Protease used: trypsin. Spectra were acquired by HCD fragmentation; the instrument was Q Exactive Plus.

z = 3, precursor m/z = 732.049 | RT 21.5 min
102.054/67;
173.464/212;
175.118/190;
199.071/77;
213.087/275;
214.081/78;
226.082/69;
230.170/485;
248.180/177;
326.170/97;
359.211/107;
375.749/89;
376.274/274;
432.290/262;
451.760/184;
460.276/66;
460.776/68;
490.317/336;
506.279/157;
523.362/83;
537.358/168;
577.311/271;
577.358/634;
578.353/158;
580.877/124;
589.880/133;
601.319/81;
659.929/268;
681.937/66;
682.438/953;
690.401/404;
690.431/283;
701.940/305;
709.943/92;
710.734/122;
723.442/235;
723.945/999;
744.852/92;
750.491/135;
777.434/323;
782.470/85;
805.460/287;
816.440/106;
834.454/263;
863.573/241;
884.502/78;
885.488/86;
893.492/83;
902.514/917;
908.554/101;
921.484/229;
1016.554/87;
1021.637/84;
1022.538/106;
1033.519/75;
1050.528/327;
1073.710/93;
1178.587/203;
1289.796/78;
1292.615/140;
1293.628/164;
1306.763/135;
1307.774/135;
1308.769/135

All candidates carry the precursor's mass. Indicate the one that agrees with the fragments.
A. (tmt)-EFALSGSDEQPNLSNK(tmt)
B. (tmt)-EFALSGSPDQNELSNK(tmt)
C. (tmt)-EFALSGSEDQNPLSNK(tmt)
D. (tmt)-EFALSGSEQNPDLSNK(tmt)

D. Counting the matched b and y ions gives 12 for A, 11 for B, 13 for C and 16 for D.

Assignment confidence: confident
Peak assignments: 102.054 [Imm-E] | 213.087 [internal-PD] | 230.170 [whole tag] | 326.170 [internal-PDL] | 359.211 [b1] | 376.274 [y1] | 451.760 [y6²⁺] | 490.317 [y2] | 506.279 [b2] | 577.311 [b3] | 690.401 [b4] | 690.431 [y4] | 777.434 [b5] | 805.460 [y5] | 816.440 [b6-H2O] | 834.454 [b6] | 884.502 [y6-H2O] | 885.488 [y6-NH3] | 893.492 [a7] | 902.514 [y6] | 921.484 [b7] | 1016.554 [y7] | 1022.538 [a8] | 1050.528 [b8] | 1178.587 [b9]